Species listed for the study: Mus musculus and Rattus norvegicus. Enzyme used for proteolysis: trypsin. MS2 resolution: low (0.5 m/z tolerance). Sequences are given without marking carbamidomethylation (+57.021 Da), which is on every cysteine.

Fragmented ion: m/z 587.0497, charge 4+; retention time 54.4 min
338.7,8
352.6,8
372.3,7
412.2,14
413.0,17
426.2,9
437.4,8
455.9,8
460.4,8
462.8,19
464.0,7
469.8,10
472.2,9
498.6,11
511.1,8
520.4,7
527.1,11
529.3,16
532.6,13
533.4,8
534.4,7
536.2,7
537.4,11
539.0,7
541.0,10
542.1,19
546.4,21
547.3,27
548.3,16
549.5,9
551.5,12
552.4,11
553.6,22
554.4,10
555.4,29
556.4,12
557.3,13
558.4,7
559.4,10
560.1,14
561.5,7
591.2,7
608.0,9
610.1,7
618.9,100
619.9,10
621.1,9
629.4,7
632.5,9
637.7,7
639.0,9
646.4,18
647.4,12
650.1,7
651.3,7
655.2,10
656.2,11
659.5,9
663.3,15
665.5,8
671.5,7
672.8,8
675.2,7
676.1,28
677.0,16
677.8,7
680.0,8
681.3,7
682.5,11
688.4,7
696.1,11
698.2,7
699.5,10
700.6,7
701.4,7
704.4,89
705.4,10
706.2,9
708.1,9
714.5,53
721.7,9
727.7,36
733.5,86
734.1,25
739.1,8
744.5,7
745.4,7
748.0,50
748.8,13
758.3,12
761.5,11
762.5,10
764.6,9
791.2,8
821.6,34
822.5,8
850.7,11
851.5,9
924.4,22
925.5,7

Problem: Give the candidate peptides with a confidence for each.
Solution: FGDRVEFSGNPSKYDVSVTLK
Assignment confidence: 99%

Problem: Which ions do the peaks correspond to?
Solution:
- y4, 460.4
- y5, 547.3
- y6, 646.4
- y7, 761.5
- y8, 924.4
- y11++, 618.9
- y14++, 748.0
- y15++, 821.6
- y19+++, 714.5
- y20+++, 733.5
- b10++, 555.4
- y7-NH3, 744.5
- b5-H2O, 557.3
- y12++ or y18+++, 676.1
- b6 or y13++, 704.4
- y8 M+1, 925.5

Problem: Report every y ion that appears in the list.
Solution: y4, y5, y6, y7, y8, y11, y14, y15, y19 and y20.

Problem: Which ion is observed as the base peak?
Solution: At m/z 618.9 the ion is y11++, which denotes the last 11 residues (PSKYDVSVTLK), charge 2+.

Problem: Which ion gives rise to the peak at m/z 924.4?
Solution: m/z: 924.4 | Ion: y8 | Description: the last 8 residues (YDVSVTLK), charge 1+